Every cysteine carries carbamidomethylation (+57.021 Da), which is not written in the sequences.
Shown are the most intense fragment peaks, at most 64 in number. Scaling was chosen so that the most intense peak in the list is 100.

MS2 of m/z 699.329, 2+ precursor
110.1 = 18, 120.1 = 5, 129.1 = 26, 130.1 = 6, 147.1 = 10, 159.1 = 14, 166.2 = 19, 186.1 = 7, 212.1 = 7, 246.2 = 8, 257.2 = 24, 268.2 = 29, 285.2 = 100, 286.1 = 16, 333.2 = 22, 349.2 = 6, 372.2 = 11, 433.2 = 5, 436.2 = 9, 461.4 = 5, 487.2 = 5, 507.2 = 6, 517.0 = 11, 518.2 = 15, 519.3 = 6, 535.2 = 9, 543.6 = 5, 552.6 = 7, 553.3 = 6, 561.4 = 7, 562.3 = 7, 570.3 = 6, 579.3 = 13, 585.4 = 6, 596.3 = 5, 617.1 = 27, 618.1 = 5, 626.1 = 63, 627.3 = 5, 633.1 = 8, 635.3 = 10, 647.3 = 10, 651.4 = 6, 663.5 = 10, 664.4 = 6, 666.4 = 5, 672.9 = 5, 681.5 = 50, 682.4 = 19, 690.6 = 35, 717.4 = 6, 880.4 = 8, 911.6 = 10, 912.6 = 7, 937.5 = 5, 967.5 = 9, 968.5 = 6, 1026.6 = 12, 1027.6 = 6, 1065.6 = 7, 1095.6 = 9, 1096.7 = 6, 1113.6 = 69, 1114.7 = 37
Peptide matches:
* FHSDTEYGKWK 99%
Modifications: none | Elemental formula: C65H88N16O19 | Calculated monoisotopic mass: 1396.6412 Da | Matched intensity: 66% | Protein's organism: Toxoplasma gondii | Neutral mass: 1396.643 Da
Fragment matches: y1 = 147.1 | y2 = 333.2 | y3 = 461.4 | y4 = 518.2 | y5 = 681.5 | y7 = 911.6 | y8 = 1026.6 | y9 = 1113.6 | y10(2+) = 626.1 | b2 = 285.2 | b3 = 372.2 | b4 = 487.2 | b6 = 717.4 | b7 = 880.4 | b8 = 937.5 | b9 = 1065.6 | y1-18 = 129.1 | y9-18 = 1095.6 | b5-18 = 570.3 | a2 = 257.2 | parent-18(2+) = 690.6 | imm H = 110.1 | imm W = 159.1 | y4 iso1 = 519.3 | y5 iso1 = 682.4 | y7 iso1 = 912.6 | y8 iso1 = 1027.6 | y9 iso1 = 1114.7

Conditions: The sample was sourced from Toxoplasma gondii. The peptides result from digestion with trypsin. Instrument for these spectra: Orbitrap Eclipse. Fragments were measured at unit resolution, so match them within 0.5 m/z.